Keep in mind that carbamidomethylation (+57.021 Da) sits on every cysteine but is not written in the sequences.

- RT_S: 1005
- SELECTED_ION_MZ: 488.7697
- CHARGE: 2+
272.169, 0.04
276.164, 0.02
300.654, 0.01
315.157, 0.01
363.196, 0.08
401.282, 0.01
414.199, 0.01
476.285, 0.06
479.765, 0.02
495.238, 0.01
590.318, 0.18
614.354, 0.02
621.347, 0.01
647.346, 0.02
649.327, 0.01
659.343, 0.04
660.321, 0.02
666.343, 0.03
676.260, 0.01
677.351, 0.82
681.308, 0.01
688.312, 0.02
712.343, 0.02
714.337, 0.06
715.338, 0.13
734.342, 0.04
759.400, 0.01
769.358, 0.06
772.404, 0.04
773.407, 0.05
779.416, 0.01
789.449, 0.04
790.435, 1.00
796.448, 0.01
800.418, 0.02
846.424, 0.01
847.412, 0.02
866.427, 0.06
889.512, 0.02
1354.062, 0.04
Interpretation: SVISNLSTR
Match confidence: 99%
Runners-up: none
Mods: none
Matched intensity: 75%
Backbone bonds with an ion: 7 of 8
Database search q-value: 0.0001
From protein: THIF-type NAD/FAD binding fold domain-containing protein (PDIGIT_LOCUS7589, A0A9W4UHQ6)
Location: 415-423
Organism: Periconia digitata
Fragment ions:
  276.164 y2
  363.196 y3
  476.285 y4
  590.318 y5
  677.351 y6
  790.435 y7
  889.512 y8
  614.354 b6
  659.343 y6-18
  660.321 y6-17
  773.407 y7-17
  479.765 parent-18^2

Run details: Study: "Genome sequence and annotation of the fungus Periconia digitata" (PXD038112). Sample: Periconia digitata. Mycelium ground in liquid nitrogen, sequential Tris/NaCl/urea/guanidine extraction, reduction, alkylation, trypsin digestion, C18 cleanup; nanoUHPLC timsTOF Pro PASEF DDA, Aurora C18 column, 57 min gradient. Conditions of this sample: strain: Y3 (CNCM I-4278); material: mycelium. Proteins were cut into peptides with trypsin. Mass spectrometer used: timsTOF Pro.